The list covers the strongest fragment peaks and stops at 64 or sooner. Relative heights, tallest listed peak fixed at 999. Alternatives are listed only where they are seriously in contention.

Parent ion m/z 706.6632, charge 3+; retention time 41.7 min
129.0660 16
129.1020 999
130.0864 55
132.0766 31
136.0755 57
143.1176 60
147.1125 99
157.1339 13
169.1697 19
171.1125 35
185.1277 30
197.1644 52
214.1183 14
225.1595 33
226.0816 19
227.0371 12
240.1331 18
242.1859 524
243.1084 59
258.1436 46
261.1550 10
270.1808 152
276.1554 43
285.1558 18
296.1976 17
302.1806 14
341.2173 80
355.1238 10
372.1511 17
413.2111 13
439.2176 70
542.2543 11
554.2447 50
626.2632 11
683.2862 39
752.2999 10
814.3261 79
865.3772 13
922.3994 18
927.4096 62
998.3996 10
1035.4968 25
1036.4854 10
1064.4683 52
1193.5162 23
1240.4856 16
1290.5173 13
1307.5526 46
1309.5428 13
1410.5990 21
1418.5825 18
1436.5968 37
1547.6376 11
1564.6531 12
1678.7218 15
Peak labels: a1+ = 129.1020 | y1-NH3+ = 130.0864 | immonium Y = 136.0755 | int. AV-CO = 143.1176 | y1+ = 147.1125 | int. LA-CO = 157.1339 | int. AV = 171.1125 | int. LA = 185.1277 | int. VN = 214.1183 | a2+ = 242.1859 | int. NQ = 243.1084 | y2-H2O+ = 258.1436 | b2+ = 270.1808 | y2+ = 276.1554 | int. AVN = 285.1558 | b3+ = 341.2173 | int. NQE = 372.1511 | int. AVNQ = 413.2111 | y3+ = 439.2176 | y4+ = 554.2447 | y5+ = 683.2862 | y6+ = 814.3261 | y7+ = 927.4096 | y8+ = 1064.4683 | y9+ = 1193.5162 | y10-NH3+ = 1290.5173 | y10+ = 1307.5526 | y11-H2O+ = 1418.5825 | y11+ = 1436.5968 | y12-NH3+ = 1547.6376 | y12+ = 1564.6531
Top candidate: (cam)-VLAVNQENEHLMEDYEK
Conf.: favoured

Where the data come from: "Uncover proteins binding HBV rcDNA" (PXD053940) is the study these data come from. Material from Homo sapiens was analysed. Experimental condition: strain: HepG2-NTCP-K7; material: cell extract; time: 5 min; extract: streptavidin bead pull-down, urea elution. The proteins underwent trypsin digestion. Acquired on Orbitrap Exploris 480 with HCD.